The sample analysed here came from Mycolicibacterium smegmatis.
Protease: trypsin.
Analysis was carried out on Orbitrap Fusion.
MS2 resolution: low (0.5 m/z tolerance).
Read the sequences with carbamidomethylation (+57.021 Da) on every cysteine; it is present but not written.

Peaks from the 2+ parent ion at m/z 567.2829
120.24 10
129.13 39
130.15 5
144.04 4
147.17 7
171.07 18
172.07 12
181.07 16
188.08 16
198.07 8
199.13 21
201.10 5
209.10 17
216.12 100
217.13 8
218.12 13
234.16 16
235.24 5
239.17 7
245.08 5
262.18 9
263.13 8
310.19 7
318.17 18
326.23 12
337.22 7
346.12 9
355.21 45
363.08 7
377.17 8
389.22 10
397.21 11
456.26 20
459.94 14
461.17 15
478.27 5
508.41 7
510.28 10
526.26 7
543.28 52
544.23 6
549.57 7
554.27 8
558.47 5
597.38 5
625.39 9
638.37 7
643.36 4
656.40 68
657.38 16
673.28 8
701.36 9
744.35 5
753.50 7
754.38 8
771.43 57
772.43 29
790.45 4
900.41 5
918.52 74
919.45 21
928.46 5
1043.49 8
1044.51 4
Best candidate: TNFDLSTHAK (99%)
Modifications: none
Chemical formula: C49H76N14O17
Monoisotopic mass: 1132.5513 Da
Precursor mass error: -0.0 ppm
Intensity explained: 71%
Cleavages seen: 8 of 9
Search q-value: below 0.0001
From protein: Glycine--tRNA ligase (glyS, A0R0R9)
Protein positions: 290-299
Organism: Mycolicibacterium smegmatis
Residues the ladder does not order: T1-N2
Peak identities:
120.24 10 imm(F)
129.13 39 y1-H2O
130.15 5 ?
144.04 4 ?
147.17 7 y1
171.07 18 ?
172.07 12 ?
181.07 16 ?
188.08 16 a2
198.07 8 b2-H2O
199.13 21 b2-NH3
201.10 5 y2-NH3
209.10 17 ?
216.12 100 b2
217.13 8 ?
218.12 13 y2
234.16 16 ?
235.24 5 ?
239.17 7 ?
245.08 5 ?
262.18 9 ?
263.13 8 ?
310.19 7 ?
318.17 18 ?
326.23 12 ?
337.22 7 y3-H2O
346.12 9 b3-NH3
355.21 45 y3
363.08 7 b3
377.17 8 ?
389.22 10 ?
397.21 11 ?
456.26 20 y4
459.94 14 y8++
461.17 15 b4-NH3
478.27 5 b4
508.41 7 ?
510.28 10 ?
526.26 7 y5-NH3
543.28 52 y5
544.23 6 y5 isotope
549.57 7 ?
554.27 8 ?
558.47 5 precursor-H2O++
597.38 5 ?
625.39 9 ?
638.37 7 y6-H2O
643.36 4 ?
656.40 68 y6
657.38 16 y6 isotope
673.28 8 ?
701.36 9 ?
744.35 5 ?
753.50 7 y7-H2O
754.38 8 y7-NH3
771.43 57 y7
772.43 29 y7 isotope
790.45 4 ?
900.41 5 y8-H2O
918.52 74 y8
919.45 21 y8 isotope
928.46 5 ?
1043.49 8 ?
1044.51 4 ?